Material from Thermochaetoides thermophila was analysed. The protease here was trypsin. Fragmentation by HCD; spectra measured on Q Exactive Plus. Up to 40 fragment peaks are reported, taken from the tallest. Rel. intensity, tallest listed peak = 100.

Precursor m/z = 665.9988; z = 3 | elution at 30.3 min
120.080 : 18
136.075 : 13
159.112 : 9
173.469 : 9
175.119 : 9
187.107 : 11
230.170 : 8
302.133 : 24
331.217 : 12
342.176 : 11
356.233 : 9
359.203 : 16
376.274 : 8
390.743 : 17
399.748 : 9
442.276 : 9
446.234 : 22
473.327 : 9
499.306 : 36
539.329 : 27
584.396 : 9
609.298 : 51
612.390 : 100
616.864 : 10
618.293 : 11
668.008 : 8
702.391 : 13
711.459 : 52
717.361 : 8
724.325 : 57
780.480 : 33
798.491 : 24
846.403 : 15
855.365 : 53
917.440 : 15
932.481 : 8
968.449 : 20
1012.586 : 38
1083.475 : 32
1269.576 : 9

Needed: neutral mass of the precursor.
1994.975 Da, obtained as 3 × (m/z − 1.00728).

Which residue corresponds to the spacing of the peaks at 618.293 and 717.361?
With a residue mass of 99.068, valine (V) matches the gap of 99.068.

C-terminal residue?
R = arginine.

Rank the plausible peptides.
[TMT6plex]-PMC[Carbamidomethyl]VEAFTEYPPLGR
Match probability: 99%

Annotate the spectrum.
[(120.080, "immonium F"), (136.075, "immonium Y"), (175.119, "y1+"), (230.170, "tag ion"), (442.276, "y4+"), (539.329, "y5+"), (618.293, "b3+"), (702.391, "y6+"), (717.361, "b4+"), (846.403, "b5+"), (917.440, "b6+"), (932.481, "y8+")]